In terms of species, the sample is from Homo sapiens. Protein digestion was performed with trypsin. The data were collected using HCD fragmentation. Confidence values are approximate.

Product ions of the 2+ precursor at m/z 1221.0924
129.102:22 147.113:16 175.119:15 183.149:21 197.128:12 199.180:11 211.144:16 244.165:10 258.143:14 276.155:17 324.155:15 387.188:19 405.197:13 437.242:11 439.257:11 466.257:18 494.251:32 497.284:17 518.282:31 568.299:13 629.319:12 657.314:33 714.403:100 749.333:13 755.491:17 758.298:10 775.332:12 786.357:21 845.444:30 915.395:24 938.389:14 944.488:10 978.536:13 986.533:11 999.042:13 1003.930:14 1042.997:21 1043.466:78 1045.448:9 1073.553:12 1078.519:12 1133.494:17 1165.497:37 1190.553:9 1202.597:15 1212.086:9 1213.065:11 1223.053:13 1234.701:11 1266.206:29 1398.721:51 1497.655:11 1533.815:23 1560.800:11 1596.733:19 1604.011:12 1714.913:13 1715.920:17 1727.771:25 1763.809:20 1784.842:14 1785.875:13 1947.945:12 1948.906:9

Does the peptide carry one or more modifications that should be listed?
No modifications to list.

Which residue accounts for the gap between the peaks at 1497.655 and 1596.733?
Measured gap 99.078 versus residue mass 99.068: a match to valine (V).

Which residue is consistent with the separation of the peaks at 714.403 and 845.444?
Taking the difference yields 131.041, in agreement with methionine (M), residue mass 131.040.

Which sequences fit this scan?
VWAHYEEQPVEEVMPVLEEK - very strong

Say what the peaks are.
129.102: y_1-H2O, 147.113: y_1, 197.128: int. PV, 258.143: y_2-H2O, 276.155: y_2, 387.188: y_3-H2O, 405.197: y_3, 439.257: int. PVLE, 466.257: a_4, 494.251: b_4, 518.282: y_4, 568.299: int. PVLEE, 629.319: a_5, 657.314: b_5, 714.403: y_6, 749.333: b_12^2+, 786.357: b_6, 845.444: y_7, 915.395: b_7, 1042.997: y_17^2+, 1043.466: b_8, 1073.553: y_9, 1078.519: y_18^2+, 1202.597: y_10, 1212.086: precursor-H2O^2+, 1398.721: y_12, 1497.655: b_12, 1596.733: b_13, 1727.771: b_14